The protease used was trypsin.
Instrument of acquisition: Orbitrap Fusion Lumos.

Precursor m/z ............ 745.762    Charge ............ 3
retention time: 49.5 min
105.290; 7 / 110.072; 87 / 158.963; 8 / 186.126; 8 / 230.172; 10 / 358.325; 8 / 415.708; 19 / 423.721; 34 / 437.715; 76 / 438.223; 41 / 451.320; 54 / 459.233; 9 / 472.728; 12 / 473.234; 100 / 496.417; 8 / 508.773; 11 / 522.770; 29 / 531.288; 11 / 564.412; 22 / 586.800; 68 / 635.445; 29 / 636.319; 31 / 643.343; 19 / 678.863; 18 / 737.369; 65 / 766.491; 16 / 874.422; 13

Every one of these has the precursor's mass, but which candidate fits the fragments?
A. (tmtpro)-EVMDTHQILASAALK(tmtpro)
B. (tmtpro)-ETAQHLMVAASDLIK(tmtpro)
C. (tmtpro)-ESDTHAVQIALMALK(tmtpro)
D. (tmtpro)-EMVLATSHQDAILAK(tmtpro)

Result: C, (tmtpro)-ESDTHAVQIALMALK(tmtpro).

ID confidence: 99%
Marked peaks: 451.320 y1, 564.412 y2, 635.445 y3, 766.491 y4, 636.319 b3, 737.369 b4, 874.422 b5, 437.715 b5++, 473.234 b6++, 522.770 b7++, 586.800 b8++, 643.343 b9++, 678.863 b10++, 110.072 Imm-H